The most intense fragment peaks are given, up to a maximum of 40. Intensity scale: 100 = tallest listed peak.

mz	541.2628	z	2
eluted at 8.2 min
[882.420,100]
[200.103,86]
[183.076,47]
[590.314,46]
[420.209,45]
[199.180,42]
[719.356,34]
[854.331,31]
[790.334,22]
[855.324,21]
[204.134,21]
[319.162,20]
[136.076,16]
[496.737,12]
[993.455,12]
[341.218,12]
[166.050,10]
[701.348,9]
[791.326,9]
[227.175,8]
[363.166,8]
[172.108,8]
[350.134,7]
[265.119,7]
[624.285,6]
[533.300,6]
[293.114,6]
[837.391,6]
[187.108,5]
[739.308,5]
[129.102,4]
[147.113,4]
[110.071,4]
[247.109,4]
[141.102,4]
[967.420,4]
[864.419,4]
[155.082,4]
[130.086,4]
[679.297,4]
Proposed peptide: AQYEGITD(cam)K
Est. probability: 40%
Other candidates: AQYEGITDK(cam) (30%)
Measured neutral mass: 1080.511 Da
Ion assignments, assuming the first:
129.102: y1-H2O
130.086: y1-NH3
136.076: imm(Y)
147.113: y1
172.108: a2
183.076: b2-NH3
200.103: b2
265.119: int(YE-CO)
293.114: int(YE)
319.162: y2
350.134: int(YEG)
363.166: b3
420.209: y3
496.737: y8-H2O++
590.314: y5
701.348: y6-H2O
719.356: y6
882.420: y7
993.455: y8-NH3

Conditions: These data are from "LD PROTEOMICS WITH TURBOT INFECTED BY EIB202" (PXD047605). The sample derives from Scophthalmus maximus. Sample details: material: liver lipid droplets; time: 48 hours post-injection; treatment: PBS injection (control). The digest was prepared with trypsin. Measured on Q Exactive HF (HCD).